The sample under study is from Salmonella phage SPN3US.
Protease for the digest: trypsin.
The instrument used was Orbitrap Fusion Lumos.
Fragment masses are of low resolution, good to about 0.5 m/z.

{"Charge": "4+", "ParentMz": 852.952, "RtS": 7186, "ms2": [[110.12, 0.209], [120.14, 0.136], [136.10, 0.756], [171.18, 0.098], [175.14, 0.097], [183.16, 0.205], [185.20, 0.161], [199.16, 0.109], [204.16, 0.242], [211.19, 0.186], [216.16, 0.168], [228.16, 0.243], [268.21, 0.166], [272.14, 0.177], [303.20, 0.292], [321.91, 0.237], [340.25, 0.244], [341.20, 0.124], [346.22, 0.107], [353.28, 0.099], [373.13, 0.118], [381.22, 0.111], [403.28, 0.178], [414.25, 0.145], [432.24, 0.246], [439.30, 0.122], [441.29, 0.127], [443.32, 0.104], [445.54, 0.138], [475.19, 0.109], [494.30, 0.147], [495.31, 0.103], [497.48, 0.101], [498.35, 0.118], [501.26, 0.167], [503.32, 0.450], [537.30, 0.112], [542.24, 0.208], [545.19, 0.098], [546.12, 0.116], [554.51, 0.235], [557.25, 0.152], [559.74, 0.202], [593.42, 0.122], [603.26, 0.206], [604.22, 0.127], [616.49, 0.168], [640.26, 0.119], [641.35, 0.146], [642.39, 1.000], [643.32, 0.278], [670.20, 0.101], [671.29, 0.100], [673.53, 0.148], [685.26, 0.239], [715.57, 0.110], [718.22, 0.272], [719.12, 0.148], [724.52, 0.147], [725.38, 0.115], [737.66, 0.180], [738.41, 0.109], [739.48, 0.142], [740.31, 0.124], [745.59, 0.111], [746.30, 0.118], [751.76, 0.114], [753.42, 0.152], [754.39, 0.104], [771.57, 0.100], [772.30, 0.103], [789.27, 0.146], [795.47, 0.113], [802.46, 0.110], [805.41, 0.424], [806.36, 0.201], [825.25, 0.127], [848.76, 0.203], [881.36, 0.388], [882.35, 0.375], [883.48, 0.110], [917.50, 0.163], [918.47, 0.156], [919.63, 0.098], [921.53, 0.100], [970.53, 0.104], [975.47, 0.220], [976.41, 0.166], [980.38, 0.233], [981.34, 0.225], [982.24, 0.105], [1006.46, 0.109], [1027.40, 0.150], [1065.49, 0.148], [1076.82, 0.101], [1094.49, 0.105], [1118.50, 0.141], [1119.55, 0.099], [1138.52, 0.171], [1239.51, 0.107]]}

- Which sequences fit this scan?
  QSSQQVIHDLLDTLLQHNVTYGIYPIEVGK
Assignment confidence: 99%
Competing matches: nothing close

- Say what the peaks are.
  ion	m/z
y2	204.16
y3	303.20
y4	432.24
y6	642.39
y7	805.41
y9	975.47
b5-17	542.24
b6-18	640.26
b7-18	753.42
b9-17	1006.46
b9-18^2	503.32
y4-18 or b4-17	414.25
imm. H	110.12
imm. Y	136.10
y6+i	643.32
y7+i	806.36
y9+i	976.41

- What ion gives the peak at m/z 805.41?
  Ion y7 is the peak at m/z 805.41: the last 7 residues (YPIEVGK), charge 1+.

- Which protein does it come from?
  Uncharacterized protein (SPN3US_0047, G5DEE0), residues 240 to 269.

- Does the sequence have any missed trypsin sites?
  No missed cleavages.